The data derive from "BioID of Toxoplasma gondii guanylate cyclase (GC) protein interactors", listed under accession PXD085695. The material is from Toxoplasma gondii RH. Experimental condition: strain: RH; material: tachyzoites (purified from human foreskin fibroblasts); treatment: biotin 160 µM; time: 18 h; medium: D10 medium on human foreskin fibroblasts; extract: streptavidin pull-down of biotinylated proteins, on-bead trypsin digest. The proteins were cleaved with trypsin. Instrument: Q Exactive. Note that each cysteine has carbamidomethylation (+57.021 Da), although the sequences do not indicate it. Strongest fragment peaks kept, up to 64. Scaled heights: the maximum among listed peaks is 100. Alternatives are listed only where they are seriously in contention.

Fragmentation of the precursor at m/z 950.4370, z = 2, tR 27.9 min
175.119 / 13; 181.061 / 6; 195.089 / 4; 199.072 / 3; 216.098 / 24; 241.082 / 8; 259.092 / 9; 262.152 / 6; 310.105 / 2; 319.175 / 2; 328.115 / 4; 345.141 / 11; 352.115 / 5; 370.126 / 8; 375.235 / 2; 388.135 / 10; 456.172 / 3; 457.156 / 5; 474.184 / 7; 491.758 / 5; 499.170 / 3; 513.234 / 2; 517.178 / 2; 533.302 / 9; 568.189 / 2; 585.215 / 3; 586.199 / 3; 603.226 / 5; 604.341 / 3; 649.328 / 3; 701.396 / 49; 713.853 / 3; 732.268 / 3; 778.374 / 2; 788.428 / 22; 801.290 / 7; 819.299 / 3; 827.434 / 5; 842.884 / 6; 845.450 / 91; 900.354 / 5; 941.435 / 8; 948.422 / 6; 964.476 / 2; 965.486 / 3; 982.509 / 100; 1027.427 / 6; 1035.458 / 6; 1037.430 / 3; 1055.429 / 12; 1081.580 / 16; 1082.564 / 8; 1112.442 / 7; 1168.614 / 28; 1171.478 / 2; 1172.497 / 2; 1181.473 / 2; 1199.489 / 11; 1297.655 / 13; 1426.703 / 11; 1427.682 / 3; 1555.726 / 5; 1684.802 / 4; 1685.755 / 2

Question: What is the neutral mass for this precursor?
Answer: Computed: 1898.859 Da. Method: (m/z − 1.00728) × 2.

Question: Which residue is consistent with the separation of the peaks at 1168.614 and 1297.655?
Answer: The residue mass of glutamate (E) is 129.043, which matches the gap of 129.041.

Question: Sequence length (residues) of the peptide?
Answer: It has 18 residues.

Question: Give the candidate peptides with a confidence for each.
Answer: SQEEEESVHGSPAGTLSR
Est. probability: 0.99

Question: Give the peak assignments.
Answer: 175.119 is y1, 195.089 is internal HG, 199.072 is b2-NH3, 216.098 is b2, 241.082 is internal EE-H2O, 259.092 is internal EE, 262.152 is y2, 328.115 is b3-NH3, 345.141 is b3, 370.126 is internal EEE-H2O, 375.235 is y3, 388.135 is internal EEE, 456.172 is b4-H2O, 457.156 is b4-NH3, 474.184 is b4, 491.758 is y10^2, 517.178 is internal EEEE, 533.302 is y5, 585.215 is b5-H2O, 586.199 is b5-NH3, 603.226 is b5, 604.341 is y6, 649.328 is y13^2, 701.396 is y7, 713.853 is y14^2, 732.268 is b6, 778.374 is y15^2, 788.428 is y8, 801.290 is b7-H2O, 819.299 is b7, 827.434 is y9-H2O, 842.884 is y16^2, 845.450 is y9, 900.354 is b8-H2O, 941.435 is p-H2O^2, 965.486 is y10-NH3, 982.509 is y10, 1027.427 is a9, 1037.430 is b9-H2O, 1055.429 is b9, 1081.580 is y11, 1112.442 is b10, 1168.614 is y12, 1181.473 is b11-H2O, 1199.489 is b11, 1297.655 is y13, 1426.703 is y14, 1555.726 is y15, 1684.802 is y16